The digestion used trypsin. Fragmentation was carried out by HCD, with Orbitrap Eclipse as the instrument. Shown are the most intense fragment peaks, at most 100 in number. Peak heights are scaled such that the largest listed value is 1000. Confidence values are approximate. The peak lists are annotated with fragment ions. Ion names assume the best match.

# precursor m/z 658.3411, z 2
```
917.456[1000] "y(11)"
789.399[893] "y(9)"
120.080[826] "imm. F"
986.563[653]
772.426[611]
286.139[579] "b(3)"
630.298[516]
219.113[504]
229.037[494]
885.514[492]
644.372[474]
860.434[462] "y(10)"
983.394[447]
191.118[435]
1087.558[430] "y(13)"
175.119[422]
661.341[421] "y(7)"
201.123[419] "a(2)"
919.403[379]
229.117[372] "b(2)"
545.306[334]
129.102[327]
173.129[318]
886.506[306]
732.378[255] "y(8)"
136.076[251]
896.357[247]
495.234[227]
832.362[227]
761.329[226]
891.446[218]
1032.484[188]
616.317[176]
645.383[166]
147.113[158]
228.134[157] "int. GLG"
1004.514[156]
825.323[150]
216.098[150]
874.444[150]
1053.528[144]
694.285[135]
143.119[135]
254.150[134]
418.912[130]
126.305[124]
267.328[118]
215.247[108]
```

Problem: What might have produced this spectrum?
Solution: VEGLGAGAGGAGRPF - confident

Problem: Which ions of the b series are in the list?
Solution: b2 and b3.

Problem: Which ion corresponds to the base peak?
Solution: Identity of m/z 917.456: y(11) - the last 11 residues (GAGAGGAGRPF), charge 1+.

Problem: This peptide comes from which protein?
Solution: SH3 and multiple ankyrin repeat domains protein 3 (SHANK3, Q9BYB0), residues 1662 to 1676.

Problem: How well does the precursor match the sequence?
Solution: The m/z should be 658.3413 in theory, so the error is -0.3 ppm.